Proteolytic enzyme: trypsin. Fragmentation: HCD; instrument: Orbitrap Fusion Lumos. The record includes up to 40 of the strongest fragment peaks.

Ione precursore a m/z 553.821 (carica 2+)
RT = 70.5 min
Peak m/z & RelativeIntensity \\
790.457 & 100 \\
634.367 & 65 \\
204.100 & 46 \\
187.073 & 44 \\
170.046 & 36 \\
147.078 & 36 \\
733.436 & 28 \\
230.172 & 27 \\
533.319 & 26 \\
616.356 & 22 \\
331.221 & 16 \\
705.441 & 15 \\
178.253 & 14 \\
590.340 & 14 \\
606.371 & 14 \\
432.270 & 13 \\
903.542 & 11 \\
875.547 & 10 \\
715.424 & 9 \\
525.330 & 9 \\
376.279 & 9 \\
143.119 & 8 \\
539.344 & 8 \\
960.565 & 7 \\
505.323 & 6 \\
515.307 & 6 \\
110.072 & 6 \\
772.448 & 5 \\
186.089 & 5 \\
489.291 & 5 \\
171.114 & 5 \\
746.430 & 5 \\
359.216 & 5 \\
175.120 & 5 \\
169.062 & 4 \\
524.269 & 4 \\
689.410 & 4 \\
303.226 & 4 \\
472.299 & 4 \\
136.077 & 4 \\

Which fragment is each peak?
[(147.08, "y1"), (204.10, "y2"), (331.22, "b1"), (432.27, "b2"), (533.32, "b3"), (634.37, "b4"), (733.44, "b5"), (790.46, "b6"), (903.54, "b7"), (960.57, "b8"), (186.09, "y2-H2O"), (187.07, "y2-NH3"), (515.31, "b3-H2O"), (616.36, "b4-H2O"), (715.42, "b5-H2O"), (772.45, "b6-H2O"), (303.23, "a1"), (505.32, "a3"), (606.37, "a4"), (705.44, "a5"), (875.55, "a7"), (143.12, "internal GL-CO"), (171.11, "internal GL"), (230.17, "cleaved tag")]

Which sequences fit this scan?
(tmt)-TTTTVGLGQ (secure)

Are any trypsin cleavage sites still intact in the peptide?
No site was missed.

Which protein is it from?
Formate--tetrahydrofolate ligase 1 (fhs1, Q251P8), residues 72 to 80.